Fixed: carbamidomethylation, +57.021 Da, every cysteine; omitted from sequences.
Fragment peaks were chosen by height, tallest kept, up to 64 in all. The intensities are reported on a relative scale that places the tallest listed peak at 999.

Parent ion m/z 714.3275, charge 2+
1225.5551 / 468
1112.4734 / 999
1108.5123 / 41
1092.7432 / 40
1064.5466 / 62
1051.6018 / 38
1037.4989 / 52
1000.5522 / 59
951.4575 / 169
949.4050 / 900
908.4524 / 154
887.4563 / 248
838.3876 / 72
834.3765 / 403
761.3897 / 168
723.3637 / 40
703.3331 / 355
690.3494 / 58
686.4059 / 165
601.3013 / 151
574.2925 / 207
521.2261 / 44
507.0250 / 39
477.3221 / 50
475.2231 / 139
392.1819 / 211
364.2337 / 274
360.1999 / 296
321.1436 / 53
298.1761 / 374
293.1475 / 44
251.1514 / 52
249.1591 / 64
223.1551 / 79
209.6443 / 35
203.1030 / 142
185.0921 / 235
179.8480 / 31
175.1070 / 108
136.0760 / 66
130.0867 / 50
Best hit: TTLYDMEVDAGGR, 99%
Chemical formula: C59H94N16O23S | Calculated mass: 1426.6398 Da | Matched intensity: 68% | Bonds covered: 8 of 12 | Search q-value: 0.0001 | Stretches of unproven order: A10-R13
Annotation:
136.08 Y immonium
175.11 a2
185.09 b2-H2O
203.10 b2
298.18 b3-H2O
360.20 y4
392.18 int(LYD)
475.22 y5
574.29 y6
703.33 y7
834.38 y8
949.41 y9
1112.47 y10
1225.56 y11

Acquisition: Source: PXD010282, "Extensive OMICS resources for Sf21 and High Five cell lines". The study covers Spodoptera frugiperda and Trichoplusia ni. Sample details: strain: High Five; material: cells; extract: tryptic peptides, high pH reversed-phase prefractionated; method: MaxQuant Andromeda peak list, HCD FTMS. Proteolysis was carried out with trypsin. The peak lists were processed by MaxQuant, which moves fragments of known charge to their 1+ m/z.